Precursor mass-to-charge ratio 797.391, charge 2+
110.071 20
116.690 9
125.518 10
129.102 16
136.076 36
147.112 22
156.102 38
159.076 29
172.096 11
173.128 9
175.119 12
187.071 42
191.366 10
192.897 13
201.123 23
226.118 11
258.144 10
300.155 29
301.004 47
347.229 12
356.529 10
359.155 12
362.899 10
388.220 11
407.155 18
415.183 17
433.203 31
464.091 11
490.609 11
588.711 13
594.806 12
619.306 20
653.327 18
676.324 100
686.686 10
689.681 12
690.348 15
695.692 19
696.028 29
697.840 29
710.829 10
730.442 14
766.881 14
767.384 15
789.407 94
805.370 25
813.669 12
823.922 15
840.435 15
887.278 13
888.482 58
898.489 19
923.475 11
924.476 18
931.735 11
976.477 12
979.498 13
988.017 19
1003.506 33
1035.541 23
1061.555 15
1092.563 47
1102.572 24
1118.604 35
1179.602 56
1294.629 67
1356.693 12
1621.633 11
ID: DAIDSGFVLGK[+58.0055]DGNK
How sure: 75%
Precursor neutral mass: 1592.767 Da
Identified fragments:
y1	147.112
y4	433.203
y5	619.306
y6	676.324
y7	789.407
y8	888.482
y9	1035.541
y10	1092.563
y11	1179.602
y12	1294.629
b2	187.071
b3	300.155
b4	415.183
b8	805.370
y1-18	129.102
a2	159.076
int. GK[+58.0055]D	359.155
int. DSGF	407.155

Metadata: Sample organism: Frankliniella sp. BIOUG14947-G11. Recorded for this sample: material: whole insect; extract: anti-lactyllysine immunoaffinity enrichment. Protein digestion was performed with trypsin. For these measurements the instrument was Q Exactive HF and fragmentation was done by HCD.